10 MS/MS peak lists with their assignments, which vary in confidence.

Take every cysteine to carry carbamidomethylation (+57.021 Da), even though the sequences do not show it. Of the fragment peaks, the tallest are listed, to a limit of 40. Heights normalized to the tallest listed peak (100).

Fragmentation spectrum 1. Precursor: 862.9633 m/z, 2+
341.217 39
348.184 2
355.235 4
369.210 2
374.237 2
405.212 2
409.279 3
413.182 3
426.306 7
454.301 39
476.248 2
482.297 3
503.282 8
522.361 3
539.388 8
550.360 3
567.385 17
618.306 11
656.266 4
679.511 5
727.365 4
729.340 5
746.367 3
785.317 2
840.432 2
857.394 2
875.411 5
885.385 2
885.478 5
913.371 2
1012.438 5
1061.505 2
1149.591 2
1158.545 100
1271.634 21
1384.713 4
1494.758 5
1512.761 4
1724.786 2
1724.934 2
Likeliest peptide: IVQILPWEQN(deam)EQVK
Probability correct: 98%
Species: Homo sapiens
Observed mass: 1723.912 Da
Peak assignments:
- y3 +QVK, 374.237
- y4 +E, 503.282
- y5 +N(deam), 618.306
- y6 +Q, 746.367
- y7 +E, 875.411
- y8 +W, 1061.505
- y9 +P, 1158.545
- y10 +L, 1271.634
- y11 +I, 1384.713
- y12 +Q, 1512.761
- b3 +IVQ, 341.217
- b4 +I, 454.301
- b5 +L, 567.385
- y6-17, 729.340
- y7-18, 857.394
- y12-18, 1494.758
- b5-17, 550.360
- a4, 426.306
- a5, 539.388
- int. QIL, 355.235
- int. PWE, 413.182
- int. PWEQN(deam), 656.266

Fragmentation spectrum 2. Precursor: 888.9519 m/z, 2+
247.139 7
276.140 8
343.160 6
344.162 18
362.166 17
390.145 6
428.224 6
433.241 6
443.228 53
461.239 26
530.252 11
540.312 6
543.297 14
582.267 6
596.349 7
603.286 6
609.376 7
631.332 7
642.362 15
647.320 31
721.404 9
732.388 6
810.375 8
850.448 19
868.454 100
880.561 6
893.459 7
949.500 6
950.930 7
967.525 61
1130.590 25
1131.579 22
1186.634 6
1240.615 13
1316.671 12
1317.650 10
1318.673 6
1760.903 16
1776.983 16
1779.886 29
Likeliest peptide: (+26)-TFSVWYVPEVTGTHK
Probability correct: 90%
Species: Homo sapiens
Observed mass: 1775.889 Da
Peak assignments:
- y5, 543.297
- y6 +V, 642.362
- y8 +PE, 868.454
- y9 +V, 967.525
- y10 +Y, 1130.590
- y11 +W, 1316.671
- b3 +(+26)-TFS, 362.166
- b4 +V, 461.239
- b5 +W, 647.320
- b6 +Y, 810.375
- y8-18, 850.448
- y9-18, 949.500
- b3-18, 344.162
- b4-18, 443.228
- b11-18, 1317.650

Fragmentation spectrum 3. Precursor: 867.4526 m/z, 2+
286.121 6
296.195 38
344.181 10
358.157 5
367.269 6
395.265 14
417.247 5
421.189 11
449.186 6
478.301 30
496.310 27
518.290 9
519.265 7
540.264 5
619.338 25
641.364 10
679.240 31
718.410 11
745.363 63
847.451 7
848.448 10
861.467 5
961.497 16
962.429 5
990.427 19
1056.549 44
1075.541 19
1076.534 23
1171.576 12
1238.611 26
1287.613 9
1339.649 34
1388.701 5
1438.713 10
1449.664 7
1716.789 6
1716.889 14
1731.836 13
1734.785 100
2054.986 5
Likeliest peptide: (+26)-VAVVTYNNEVTTEIR
Probability correct: 90%
Species: Homo sapiens
Observed mass: 1732.891 Da
Peak assignments:
- y3 +EIR, 417.247
- y4 +T, 518.290
- y5 +T, 619.338
- y6 +V, 718.410
- y7 +E, 847.451
- y8 +N, 961.497
- y9 +N, 1075.541
- y10 +Y, 1238.611
- y11 +T, 1339.649
- y12 +V, 1438.713
- b3 +(+26)-VAV, 296.195
- b4 +V, 395.265
- b5 +T, 496.310
- b5-18, 478.301
- b6-18, 641.364
- a4, 367.269
- int. TEI, 344.181

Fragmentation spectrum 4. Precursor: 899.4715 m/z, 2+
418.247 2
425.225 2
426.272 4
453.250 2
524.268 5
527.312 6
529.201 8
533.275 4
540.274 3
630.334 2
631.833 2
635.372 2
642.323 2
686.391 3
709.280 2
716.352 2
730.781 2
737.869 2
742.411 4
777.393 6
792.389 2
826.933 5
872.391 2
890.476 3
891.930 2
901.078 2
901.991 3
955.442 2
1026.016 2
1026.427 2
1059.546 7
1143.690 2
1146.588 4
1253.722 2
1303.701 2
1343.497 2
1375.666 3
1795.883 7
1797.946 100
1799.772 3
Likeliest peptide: not identified
Observed mass: 1796.928 Da

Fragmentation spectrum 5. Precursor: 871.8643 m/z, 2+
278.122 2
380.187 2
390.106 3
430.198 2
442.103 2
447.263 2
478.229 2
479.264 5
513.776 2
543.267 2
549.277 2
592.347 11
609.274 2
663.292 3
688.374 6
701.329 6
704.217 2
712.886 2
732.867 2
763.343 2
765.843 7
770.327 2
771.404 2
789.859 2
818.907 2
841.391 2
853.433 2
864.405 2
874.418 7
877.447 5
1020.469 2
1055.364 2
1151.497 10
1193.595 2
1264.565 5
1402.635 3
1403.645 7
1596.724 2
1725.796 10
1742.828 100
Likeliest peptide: CGN(deam)CGPGYSTPLEAMK
Probability correct: 85%
Species: Homo sapiens
Observed mass: 1741.714 Da
Peak assignments:
- y6, 688.374
- y11, 1193.595
- y14^2+ +N(deam)CG, 763.343
- b7, 704.217
- b10 +YST, 1055.364

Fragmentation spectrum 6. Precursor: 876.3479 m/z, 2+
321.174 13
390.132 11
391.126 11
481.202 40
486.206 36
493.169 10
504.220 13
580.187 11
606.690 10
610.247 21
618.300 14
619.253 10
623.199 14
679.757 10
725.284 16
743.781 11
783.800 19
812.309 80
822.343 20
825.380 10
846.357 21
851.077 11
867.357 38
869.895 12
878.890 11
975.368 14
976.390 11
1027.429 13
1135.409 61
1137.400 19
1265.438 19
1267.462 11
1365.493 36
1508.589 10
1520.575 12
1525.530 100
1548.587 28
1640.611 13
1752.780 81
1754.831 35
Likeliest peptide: LLCTECYSN(deam)ECSSK
Probability correct: 99%
Species: Homo sapiens
Observed mass: 1750.681 Da
Peak assignments:
- y3 +SSK, 321.174
- y4 +C, 481.202
- y5 +E, 610.247
- y6 +N(deam), 725.284
- y7 +S, 812.309
- y8 +Y, 975.368
- y9 +C, 1135.409
- y11 +TE, 1365.493
- y12 +C, 1525.530
- b8, 1027.429
- precursor-18^2+, 867.357
- int. CTE, 391.126

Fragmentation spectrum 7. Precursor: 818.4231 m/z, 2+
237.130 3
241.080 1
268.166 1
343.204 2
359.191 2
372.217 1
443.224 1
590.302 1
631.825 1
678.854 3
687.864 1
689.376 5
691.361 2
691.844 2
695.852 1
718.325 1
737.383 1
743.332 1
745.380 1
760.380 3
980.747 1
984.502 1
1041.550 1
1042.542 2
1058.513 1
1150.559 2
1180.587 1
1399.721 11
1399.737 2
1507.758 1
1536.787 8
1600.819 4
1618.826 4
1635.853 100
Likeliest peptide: VHGPGIQSGTTNKPN(deam)K
Probability correct: 60%
Not ruled out: VHGPGIQSGTTN(deam)KPNK 10%
Observed mass: 1634.832 Da
Peak assignments, taking the likeliest candidate:
- y3 +PN(deam)K, 359.191
- y14, 1399.721
- y15 +H, 1536.787
- b2 +VH, 237.130
- b7, 689.376
- b14^2+, 687.864
- b15^2+ +N(deam), 745.380
- y10-17, 1058.513
- y14-18^2+, 691.361
- y14-17^2+, 691.844
- y15-17^2+, 760.380
- b14-18^2+, 678.854
- precursor, 1635.853
- int. PGI, 268.166

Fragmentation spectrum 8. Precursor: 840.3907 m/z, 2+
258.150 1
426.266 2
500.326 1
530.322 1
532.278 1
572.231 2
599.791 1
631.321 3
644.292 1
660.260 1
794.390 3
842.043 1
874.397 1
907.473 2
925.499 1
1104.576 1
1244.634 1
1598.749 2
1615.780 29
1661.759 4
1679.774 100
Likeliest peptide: TRPEFYLNSYM(ox)N(deam)K
Probability correct: 65%
Not ruled out: TRPEFYLN(deam)SYM(ox)NK 5%
Observed mass: 1678.767 Da
Peak assignments, taking the likeliest candidate:
- y4, 572.231
- b5, 631.321
- b6 +Y, 794.390
- b7 +L, 907.473
- precursor, 1679.774

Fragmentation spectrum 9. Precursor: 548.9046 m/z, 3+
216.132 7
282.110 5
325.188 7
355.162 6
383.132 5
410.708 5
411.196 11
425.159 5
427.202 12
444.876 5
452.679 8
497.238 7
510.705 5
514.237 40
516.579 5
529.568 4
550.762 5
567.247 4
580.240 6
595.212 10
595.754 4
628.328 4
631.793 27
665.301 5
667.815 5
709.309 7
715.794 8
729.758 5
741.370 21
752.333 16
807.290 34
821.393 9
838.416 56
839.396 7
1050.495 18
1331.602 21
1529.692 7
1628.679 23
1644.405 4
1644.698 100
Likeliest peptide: SKS(ph)PDPDPNLSHDR
Probability correct: 90%
Not ruled out: S(ph)KSPDPDPNLSHDR 5%
Species: Homo sapiens
Observed mass: 1643.692 Da
Peak assignments, taking the likeliest candidate:
- y3 +HDR, 427.202
- y4 +S, 514.237
- y6 +NL, 741.370
- y7 +P, 838.416
- y9 +PD, 1050.495
- y11^2+ +PD, 631.793
- b2 +SK, 216.132
- b3 +S(ph), 383.132
- b5 +PD, 595.212
- b7 +PD, 807.290
- b8^2+ +P, 452.679
- y7-17, 821.393
- y7-18^2+, 410.708
- y7-17^2+, 411.196
- y12-98, 1331.602
- b5-98, 497.238
- b7-98, 709.309
- b7-98^2+, 355.162
- precursor, 1644.698
- int. PNL, 325.188

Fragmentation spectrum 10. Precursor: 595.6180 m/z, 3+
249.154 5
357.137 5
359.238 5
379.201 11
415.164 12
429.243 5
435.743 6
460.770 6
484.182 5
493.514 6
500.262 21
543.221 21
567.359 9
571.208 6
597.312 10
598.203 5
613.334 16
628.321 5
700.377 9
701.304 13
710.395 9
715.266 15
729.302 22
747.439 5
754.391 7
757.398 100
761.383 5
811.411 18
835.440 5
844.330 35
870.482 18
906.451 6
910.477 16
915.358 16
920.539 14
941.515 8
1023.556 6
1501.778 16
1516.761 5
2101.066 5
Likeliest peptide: (+26)-ICDQWDALGSLTHSR
Probability correct: 90%
Species: Homo sapiens
Observed mass: 1783.832 Da
Peak assignments:
- y4, 500.262
- y5 +L, 613.334
- y6 +S, 700.377
- y7 +G, 757.398
- y7^2+, 379.201
- y8 +L, 870.482
- y8^2+, 435.743
- y9 +A, 941.515
- b3 +(+26)-ICD, 415.164
- b4 +Q, 543.221
- b5 +W, 729.302
- b6 +D, 844.330
- b7 +A, 915.358
- a5, 701.304

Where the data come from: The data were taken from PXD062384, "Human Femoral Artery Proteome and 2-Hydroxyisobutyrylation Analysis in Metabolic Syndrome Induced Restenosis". The biological source of the sample is Homo sapiens. Protease: trypsin. The data come from timsTOF Pro. Processing: isotope clusters collapsed and converted to charge 1; other peaks left as measured.